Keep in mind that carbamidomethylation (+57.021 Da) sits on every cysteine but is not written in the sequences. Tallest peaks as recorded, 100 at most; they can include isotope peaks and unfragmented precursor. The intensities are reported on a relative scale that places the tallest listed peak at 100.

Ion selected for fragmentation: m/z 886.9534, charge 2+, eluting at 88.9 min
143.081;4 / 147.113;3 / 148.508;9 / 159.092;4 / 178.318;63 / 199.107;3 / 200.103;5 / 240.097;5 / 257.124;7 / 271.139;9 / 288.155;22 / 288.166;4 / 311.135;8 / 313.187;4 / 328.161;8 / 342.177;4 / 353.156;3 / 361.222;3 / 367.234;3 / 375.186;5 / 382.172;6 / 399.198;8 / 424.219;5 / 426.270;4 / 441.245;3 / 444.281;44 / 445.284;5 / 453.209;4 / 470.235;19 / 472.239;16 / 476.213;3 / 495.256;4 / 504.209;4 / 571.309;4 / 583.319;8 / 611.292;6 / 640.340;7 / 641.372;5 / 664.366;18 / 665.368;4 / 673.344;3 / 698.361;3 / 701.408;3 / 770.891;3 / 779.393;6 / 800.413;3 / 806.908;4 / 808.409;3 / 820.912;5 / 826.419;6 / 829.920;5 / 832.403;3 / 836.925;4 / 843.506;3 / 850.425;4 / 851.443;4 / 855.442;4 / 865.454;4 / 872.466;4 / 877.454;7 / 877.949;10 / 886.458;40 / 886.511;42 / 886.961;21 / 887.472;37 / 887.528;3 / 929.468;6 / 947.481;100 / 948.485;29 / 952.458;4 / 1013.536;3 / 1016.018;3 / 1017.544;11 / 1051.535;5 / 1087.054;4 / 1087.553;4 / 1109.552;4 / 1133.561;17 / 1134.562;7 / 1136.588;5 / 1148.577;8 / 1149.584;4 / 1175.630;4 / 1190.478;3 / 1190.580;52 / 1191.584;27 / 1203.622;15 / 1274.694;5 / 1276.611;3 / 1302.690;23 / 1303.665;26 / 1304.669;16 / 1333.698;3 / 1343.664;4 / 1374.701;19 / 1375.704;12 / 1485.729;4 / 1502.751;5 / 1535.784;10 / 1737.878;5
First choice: AAQQALGWPADGYPTVK
Estimated probability: 99%
Mods: none
Theoretical neutral mass: 1771.8893 Da
Matched intensity: 51%
Bond coverage: 12 of 16
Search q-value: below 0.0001
Observed mass: 1771.892 Da
Residues the ladder does not order: G12-Y13, P14-V16
Peaks accounted for: 143.081 b_2+, 147.113 y_1+, 159.092 imm W, 199.107 PT internal, 200.103 AQ internal, 257.124 QQ internal, 271.139 b_3+, 313.187 QAL internal, 328.161 AQQ internal, 382.172 b_4-NH3+, 399.198 b_4+, 426.270 y_4-H2O+, 441.245 QQAL internal, 444.281 y_4+, 445.284 y_4+ isotope, 453.209 b_5-NH3+, 470.235 b_5+, 504.209 PADGY internal, 583.319 b_6+, 640.340 b_7+, 664.366 y_6+, 665.368 y_6+ isotope, 779.393 y_7+, 806.908 y_15-H2O++, 808.409 b_8-H2O+, 826.419 b_8+, 850.425 y_8+, 877.949 p-H2O++, 929.468 y_9-H2O+, 947.481 y_9+, 948.485 y_9+ isotope, 1133.561 y_10+, 1134.562 y_10+ isotope, 1190.580 y_11+, 1191.584 y_11+ isotope, 1303.665 y_12+, 1304.669 y_12+ isotope, 1374.701 y_13+, 1375.704 y_13+ isotope, 1485.729 y_14-NH3+, 1502.751 y_14+

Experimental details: The sample: organism: Homo sapiens; method: Orbitrap Fusion Lumos, trypsin digest, EThcD. The peptides come from proteins digested with trypsin. Fragmented using HCD.